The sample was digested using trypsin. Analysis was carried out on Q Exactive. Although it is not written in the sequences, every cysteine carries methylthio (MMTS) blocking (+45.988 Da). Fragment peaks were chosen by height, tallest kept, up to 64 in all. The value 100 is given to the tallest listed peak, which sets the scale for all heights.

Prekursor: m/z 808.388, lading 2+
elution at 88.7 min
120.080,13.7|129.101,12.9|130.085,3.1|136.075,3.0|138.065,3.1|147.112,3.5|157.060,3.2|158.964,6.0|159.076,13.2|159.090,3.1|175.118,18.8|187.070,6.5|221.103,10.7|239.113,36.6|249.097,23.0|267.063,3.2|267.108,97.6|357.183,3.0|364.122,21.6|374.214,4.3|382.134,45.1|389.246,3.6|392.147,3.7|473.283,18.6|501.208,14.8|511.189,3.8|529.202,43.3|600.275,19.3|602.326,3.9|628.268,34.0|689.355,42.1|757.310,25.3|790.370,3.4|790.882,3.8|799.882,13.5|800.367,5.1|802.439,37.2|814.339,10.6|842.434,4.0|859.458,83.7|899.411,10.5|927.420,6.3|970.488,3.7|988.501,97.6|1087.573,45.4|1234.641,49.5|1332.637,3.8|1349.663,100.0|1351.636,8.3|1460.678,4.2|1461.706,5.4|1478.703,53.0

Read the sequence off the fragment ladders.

A neutral mass of 1614.761 Da follows from the precursor at m/z 808.388 with charge 2+.

Take water plus a proton (19.018) as the start and read the y series from the C-terminus:
y1 175.118: +156.100 = R
y3 374.214: +199.096 = maybe A + Q; order not shown
y4 473.283: +99.069 = V
y5 602.326: +129.043 = E
y6 689.355: +87.029 = S
y7 802.439: +113.084 = L/I
y8 859.458: +57.019 = G
y9 988.501: +129.043 = E
y10 1087.573: +99.072 = V
y11 1234.641: +147.068 = F
y12 1349.663: +115.022 = D
y13 1478.703: +129.040 = E
Step from the last y ion to MH+: 137.07 = H

Here is the b series, read from the N-terminus and starting from a proton (1.007):
b2 267.108: +266.101 = maybe E + H; order not shown
b3 382.134: +115.026 = D
b4 529.202: +147.068 = F
b5 628.268: +99.066 = V
b6 757.310: +129.042 = E
b7 814.339: +57.029 = G
b8 927.420: +113.081 = L/I

From these steps alone: HEDFVEGLSEV[gap 199.096]R. Leu and Ile weigh the same, so both are written L.

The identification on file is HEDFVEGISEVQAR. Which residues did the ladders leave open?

QA accounts for the 199.096 gap (calc. 199.096).
Peptide mass: 1614.764 Da (calculated).

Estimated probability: 0.99
Matched peaks: 175.118 y1 +R | 374.214 y3 +QA | 473.283 y4 +V | 602.326 y5 +E | 689.355 y6 +S | 802.439 y7 +I | 859.458 y8 +G | 988.501 y9 +E | 1087.573 y10 +V | 1234.641 y11 +F | 1349.663 y12 +D | 1478.703 y13 +E | 267.108 b2 +HE | 382.134 b3 +D | 529.202 b4 +F | 628.268 b5 +V | 757.310 b6 +E | 814.339 b7 +G | 927.420 b8 +I | 357.183 y3-NH3 | 842.434 y8-NH3 | 970.488 y9-H2O | 1332.637 y12-NH3 | 1460.678 y13-H2O | 249.097 b2-H2O | 364.122 b3-H2O | 511.189 b4-H2O | 239.113 a2 | 501.208 a4 | 600.275 a5 | 799.882 precursor-NH3 2+ | 159.076 int EG-CO | 187.070 int EG | 120.080 F immonium